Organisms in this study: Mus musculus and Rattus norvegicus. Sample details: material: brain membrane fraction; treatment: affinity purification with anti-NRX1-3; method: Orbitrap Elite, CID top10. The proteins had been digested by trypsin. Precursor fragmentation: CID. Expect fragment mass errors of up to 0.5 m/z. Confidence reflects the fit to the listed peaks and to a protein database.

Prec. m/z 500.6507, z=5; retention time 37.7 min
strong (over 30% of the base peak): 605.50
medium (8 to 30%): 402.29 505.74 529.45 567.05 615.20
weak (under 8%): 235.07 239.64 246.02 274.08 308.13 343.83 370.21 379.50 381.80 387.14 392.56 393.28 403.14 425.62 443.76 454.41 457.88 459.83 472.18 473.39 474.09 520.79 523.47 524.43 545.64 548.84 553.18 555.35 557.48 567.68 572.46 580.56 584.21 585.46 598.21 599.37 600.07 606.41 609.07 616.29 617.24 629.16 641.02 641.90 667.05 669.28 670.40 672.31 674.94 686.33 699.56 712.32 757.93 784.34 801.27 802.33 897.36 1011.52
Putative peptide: C[Carbamidomethyl]LLNNADLAPHHPKDPVEM[Oxidation]RR
Posterior probability: 99%
Other contenders: none
Modified residues: carbamidomethylation on C1 and oxidation on M19
Backbone bonds with an ion: 9 of 20
Observed mass: 2498.217 Da
Order not fixed by the main ion series: C1-L3, P10-H11, P13-D15, P16-R21
Annotation: b3 at 387.14; y6²⁺ at 402.29; y12³⁺ at 505.74; y13³⁺ at 529.45; y14³⁺ at 567.05; y9²⁺ at 572.46; y15³⁺ at 605.50; b5 at 615.20; b5 M+1 at 616.29; y10²⁺ at 641.02; y12²⁺ at 757.93; b7 at 801.27; b7 M+1 at 802.33